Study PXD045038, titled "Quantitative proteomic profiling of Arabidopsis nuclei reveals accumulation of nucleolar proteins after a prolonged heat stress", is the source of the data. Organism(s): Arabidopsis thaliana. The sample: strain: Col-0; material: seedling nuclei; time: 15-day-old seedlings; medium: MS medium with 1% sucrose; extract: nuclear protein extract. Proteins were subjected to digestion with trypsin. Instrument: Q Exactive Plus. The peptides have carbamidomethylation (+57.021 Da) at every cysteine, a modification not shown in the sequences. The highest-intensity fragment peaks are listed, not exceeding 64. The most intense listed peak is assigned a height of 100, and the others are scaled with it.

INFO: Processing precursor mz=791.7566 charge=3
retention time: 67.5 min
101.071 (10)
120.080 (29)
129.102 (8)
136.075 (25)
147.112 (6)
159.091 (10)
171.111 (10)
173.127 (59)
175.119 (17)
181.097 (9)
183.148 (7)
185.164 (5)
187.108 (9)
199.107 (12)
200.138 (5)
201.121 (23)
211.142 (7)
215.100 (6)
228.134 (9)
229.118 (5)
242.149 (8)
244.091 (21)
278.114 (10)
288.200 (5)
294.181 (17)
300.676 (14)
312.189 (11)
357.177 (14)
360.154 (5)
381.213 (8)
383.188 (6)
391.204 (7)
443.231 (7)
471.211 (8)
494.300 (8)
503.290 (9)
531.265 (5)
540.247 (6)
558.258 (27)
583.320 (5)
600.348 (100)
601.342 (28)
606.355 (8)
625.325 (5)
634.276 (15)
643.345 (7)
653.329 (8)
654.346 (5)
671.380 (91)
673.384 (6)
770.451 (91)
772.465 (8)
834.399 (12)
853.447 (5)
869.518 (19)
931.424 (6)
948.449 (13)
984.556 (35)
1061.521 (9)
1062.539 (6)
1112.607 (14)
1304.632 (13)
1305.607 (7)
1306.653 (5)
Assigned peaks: 175.119 (y(1) +R) | 288.200 (y(2) +L) | 503.290 (y(4) +SQ) | 600.348 (y(5) +P) | 300.676 (y(5)++) | 671.380 (y(6) +A) | 770.451 (y(7) +V) | 869.518 (y(8) +V) | 984.556 (y(9) +D) | 1112.607 (y(10) +Q) | 201.121 (b(2) +SI) | 643.345 (b(6)) | 583.320 (y(5)-NH3) | 654.346 (y(6)-NH3) | 381.213 (b(4)-H2O) | 494.300 (b(5)-H2O) | 853.447 (b(8)-H2O) | 173.127 (a(2)) | 171.111 (int(VA)) | 181.097 (int(PT-H2O)) | 183.148 (int(IP-CO)) | 187.108 (int(DV-CO)) | 199.107 (int(PT)) | 200.138 (int(NL-CO)) | 211.142 (int(IP)) | 215.100 (int(DV)) | 228.134 (int(NL)) | 229.118 (int(DI)) | 242.149 (int(LQ)) | 244.091 (int(QD)) | 278.114 (int(YN)) | 294.181 (int(IPT-H2O)) | 312.189 (int(IPT)) | 357.177 (int(LQD)) | 443.231 (int(PTIM)) | 558.258 (int(PTIMD)) | 101.071 (imm Q) | 136.075 (imm Y)
Likeliest peptide: SIPTIMDIYNLQDVVAPSQLR
Conf.: 99%
Formula: C105H173N27O33S; Mass error: +2.9 ppm; Cleavages seen: 11 of 20; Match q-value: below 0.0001; Protein: NADH dehydrogenase [ubiquinone] 1 alpha subcomplex subunit 6 (At3g12260, Q9LHI0); Location: 36-56